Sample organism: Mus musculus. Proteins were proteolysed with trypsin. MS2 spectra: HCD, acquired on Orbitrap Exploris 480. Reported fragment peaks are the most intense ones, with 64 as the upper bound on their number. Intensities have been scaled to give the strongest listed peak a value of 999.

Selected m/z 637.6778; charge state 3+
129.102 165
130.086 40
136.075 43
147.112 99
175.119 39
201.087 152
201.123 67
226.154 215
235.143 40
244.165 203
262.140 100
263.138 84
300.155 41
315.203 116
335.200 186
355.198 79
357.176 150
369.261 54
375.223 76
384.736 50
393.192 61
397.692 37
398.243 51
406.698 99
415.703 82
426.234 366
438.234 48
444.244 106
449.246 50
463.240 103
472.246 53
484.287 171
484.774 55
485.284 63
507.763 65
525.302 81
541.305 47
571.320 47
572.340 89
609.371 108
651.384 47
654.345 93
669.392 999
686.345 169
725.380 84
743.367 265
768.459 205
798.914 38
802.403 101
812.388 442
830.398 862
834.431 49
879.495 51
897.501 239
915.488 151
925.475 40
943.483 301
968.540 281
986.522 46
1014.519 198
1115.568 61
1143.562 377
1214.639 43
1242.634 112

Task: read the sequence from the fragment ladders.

The precursor sits at m/z 637.6778 with charge 3+, so the neutral mass is 1910.012 Da.

y series, read from the C-terminus, starting from water plus a proton (19.018):
y1 147.112: +128.094 = K
y2 244.165: +97.053 = P
y3 315.203: +71.038 = A
y4 444.244: +129.041 = E
y5 572.340: +128.096 = K
y6 669.392: +97.052 = P
y7 768.459: +99.067 = V
y8 897.501: +129.042 = E
y9 968.540: +71.039 = A
Going from the last y ion to the whole peptide (MH+): 942.48 = a gap that this step does not resolve

Starting from a proton (1.007), the b series reads from the N-terminus:
b? 369.261: +368.254 = a gap that this step does not resolve
b? 484.287: +115.026 = D
b? 571.320: +87.033 = S
b? 686.345: +115.025 = D
b? 743.367: +57.022 = G
b? 830.398: +87.031 = S
b? 943.483: +113.085 = L/I
b? 1014.519: +71.036 = A
b? 1143.562: +129.043 = E
b? 1242.634: +99.072 = V

Reading, N- to C-terminus: [gap 368.254]DSDGSLAEVPKEAPK (unresolved stretches are given as masses). L stands for leucine or isoleucine, which have the same mass.

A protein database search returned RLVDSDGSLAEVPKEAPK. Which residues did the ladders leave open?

Gap 368.254 -> RLV (368.254)
The peptide's calculated mass is 1910.011 Da.

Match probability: 99%
Fragment ions: {"y1-H2O": 129.102, "y1-NH3": 130.086, "y1": 147.112, "internal-AE": 201.087, "internal-SL": 201.123, "y2-H2O": 226.154, "y2": 244.165, "internal-AEV": 300.155, "y3": 315.203, "y6(2+)": 335.200, "internal-PKE": 355.198, "b3": 369.261, "y7(2+)": 384.736, "b8-H2O(2+)": 406.698, "b8(2+)": 415.703, "y4-H2O": 426.234, "y4": 444.244, "b9-H2O(2+)": 463.240, "b9(2+)": 472.246, "b4": 484.287, "y9(2+)": 484.774, "b10(2+)": 507.763, "b5": 571.320, "y5": 572.340, "y6-H2O": 651.384, "y6": 669.392, "b6": 686.345, "b7": 743.367, "y7": 768.459, "b15(2+)": 798.914, "a8": 802.403, "b8-H2O": 812.388, "b8": 830.398, "b16(2+)": 834.431, "y8-H2O": 879.495, "y8": 897.501, "a9": 915.488, "b9-H2O": 925.475, "b9": 943.483, "y9": 968.540, "a10": 986.522, "b10": 1014.519, "a11": 1115.568, "b11": 1143.562, "a12": 1214.639, "b12": 1242.634}